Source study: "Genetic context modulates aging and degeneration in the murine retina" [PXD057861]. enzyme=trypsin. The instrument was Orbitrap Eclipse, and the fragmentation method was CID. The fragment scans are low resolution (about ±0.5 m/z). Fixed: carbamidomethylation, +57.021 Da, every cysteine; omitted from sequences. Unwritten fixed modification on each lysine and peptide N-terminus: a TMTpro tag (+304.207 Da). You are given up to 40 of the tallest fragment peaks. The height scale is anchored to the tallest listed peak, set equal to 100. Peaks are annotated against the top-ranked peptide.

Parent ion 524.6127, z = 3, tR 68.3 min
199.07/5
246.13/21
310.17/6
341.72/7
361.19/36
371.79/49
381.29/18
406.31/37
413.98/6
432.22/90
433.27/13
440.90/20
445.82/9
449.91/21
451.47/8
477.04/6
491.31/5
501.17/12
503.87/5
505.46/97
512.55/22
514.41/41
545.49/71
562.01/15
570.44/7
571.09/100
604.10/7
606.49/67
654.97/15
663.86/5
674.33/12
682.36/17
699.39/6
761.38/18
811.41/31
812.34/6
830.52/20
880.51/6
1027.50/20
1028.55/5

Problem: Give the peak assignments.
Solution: 246.13 is y2 +AR | 361.19 is y3 +D | 432.22 is y4 +A | 545.49 is y5 +L | 674.33 is y6 +E | 761.38 is y7 +S | 381.29 is y7^2 | 445.82 is y8^2 +E | 406.31 is b1 +T | 682.36 is b3 +LY | 341.72 is b3^2 | 811.41 is b4 +E | 449.91 is b5^2 +S | 1027.50 is b6 +E | 514.41 is b6^2 | 571.09 is b7^2 +L | 606.49 is b8^2 +A | 663.86 is b9^2 +D | 699.39 is b10^2 +A | 880.51 is b5-H2O | 440.90 is b5-H2O^2 | 505.46 is b6-H2O^2 | 562.01 is b7-H2O^2 | 654.97 is b9-H2O^2 | 491.31 is a2 | 433.27 is y4 13C | 812.34 is b4 13C | 1028.55 is b6 13C

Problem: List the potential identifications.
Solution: TLYESELADAR
How sure: confident, 99%

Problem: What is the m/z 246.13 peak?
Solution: The peak at m/z 246.13 is assigned to y2, which represents the last 2 residues (AR), charge 1+.

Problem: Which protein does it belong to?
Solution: Lamin-B2 (Lmnb2, P21619), residues 72 to 82.